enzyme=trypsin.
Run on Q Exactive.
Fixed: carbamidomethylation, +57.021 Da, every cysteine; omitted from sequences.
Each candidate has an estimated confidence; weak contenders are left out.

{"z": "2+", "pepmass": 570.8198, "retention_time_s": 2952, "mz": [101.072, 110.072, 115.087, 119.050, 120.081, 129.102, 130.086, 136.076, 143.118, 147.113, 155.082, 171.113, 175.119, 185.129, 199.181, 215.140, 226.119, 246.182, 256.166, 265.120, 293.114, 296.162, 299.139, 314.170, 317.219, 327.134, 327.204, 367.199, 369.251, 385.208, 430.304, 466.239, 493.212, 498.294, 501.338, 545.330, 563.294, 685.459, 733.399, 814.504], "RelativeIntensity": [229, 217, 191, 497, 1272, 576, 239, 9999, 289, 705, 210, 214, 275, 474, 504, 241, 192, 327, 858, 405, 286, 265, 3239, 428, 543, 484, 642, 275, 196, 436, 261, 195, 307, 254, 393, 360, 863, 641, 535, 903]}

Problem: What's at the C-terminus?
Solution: Lysine, i.e. K.

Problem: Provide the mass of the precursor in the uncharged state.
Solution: M = (m/z − 1.00728) × 2 = 1139.625 Da.

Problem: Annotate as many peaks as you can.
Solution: 129.102 y(1)-H2O; 130.086 y(1)-NH3; 136.076 immonium Y; 143.118 int AV-CO; 147.113 y(1); 171.113 int AV; 185.129 int LA; 246.182 y(2); 256.166 int LAA; 265.120 int YE-CO; 293.114 int YE; 296.162 int ELA-H2O; 299.139 a(2); 314.170 int ELA; 317.219 y(3); 327.134 b(2); 327.204 int AALA; 369.251 int LAAL; 385.208 int ELAA; 430.304 y(4); 501.338 y(5); 685.459 y(7); 814.504 y(8)

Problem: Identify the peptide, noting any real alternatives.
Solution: YYELAALAVK, 0.99

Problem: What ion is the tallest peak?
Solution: The ion at m/z 136.076 is immonium Y, corresponding to the immonium ion of tyrosine.